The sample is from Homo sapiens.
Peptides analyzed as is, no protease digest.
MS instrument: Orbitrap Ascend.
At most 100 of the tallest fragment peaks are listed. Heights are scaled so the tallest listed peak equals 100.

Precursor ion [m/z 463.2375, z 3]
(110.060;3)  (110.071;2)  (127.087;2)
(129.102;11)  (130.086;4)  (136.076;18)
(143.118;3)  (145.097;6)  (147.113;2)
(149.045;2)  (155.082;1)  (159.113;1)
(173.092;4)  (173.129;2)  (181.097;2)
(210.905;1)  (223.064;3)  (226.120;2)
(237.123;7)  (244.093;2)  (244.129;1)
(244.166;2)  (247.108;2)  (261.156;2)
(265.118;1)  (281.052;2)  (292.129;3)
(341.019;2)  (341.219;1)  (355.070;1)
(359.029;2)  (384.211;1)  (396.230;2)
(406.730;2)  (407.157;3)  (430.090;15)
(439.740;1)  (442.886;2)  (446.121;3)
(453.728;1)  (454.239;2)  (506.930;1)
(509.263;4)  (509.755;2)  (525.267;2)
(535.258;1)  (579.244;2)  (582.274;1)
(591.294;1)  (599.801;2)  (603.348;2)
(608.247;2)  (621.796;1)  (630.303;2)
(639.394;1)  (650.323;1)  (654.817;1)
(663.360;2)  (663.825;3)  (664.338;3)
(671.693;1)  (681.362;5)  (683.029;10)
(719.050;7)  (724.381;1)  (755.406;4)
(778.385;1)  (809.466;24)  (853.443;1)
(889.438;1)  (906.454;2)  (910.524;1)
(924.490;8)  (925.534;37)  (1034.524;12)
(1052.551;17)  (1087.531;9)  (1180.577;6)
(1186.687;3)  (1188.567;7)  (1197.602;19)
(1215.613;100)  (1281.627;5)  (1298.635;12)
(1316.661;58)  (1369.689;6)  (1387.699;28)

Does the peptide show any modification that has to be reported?
No, none.

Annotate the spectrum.
| m/z | ion |
|---|---|
| 147.11 | y1 |
| 261.16 | y2 |
| 525.27 | y4 |
| 809.47 | y6 |
| 924.49 | y7 |
| 1052.55 | y8 |
| 1215.61 | y9 |
| 1316.66 | y10 |
| 173.09 | b2 |
| 579.24 | b5 |
| 129.10 | y1-H2O |
| 130.09 | y1-NH3 |
| 244.13 | y2-NH3 |
| 663.36 | y5-H2O |
| 664.34 | y5-NH3 |
| 396.23 | y6-H2O²⁺ |
| 454.24 | y7-NH3²⁺ |
| 1197.60 | y9-H2O |
| 599.80 | y9-NH3²⁺ |
| 650.32 | y10-NH3²⁺ |
| 155.08 | b2-H2O |
| 145.10 | a2 |
| 1387.70 | parent |
| 237.12 | int TY-CO |
| 244.09 | int QD |
| 247.11 | int TY-H2O |
| 265.12 | int TY |
| 292.13 | int YQ |
| 407.16 | int YQD |
| 136.08 | imm(Y) |

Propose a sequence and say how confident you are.
ATYQDKRYTNK
Reliability: near certain

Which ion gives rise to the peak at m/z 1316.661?
m/z 1316.661 is assigned as y10, that is, the last 10 residues (TYQDKRYTNK), charge 1+.

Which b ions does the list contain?
b2 and b5.

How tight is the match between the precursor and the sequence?
A theoretical m/z of 463.2370 puts the error at +1.1 ppm.

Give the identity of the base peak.
The m/z 1215.613 peak is y9, meaning the last 9 residues (YQDKRYTNK), charge 1+.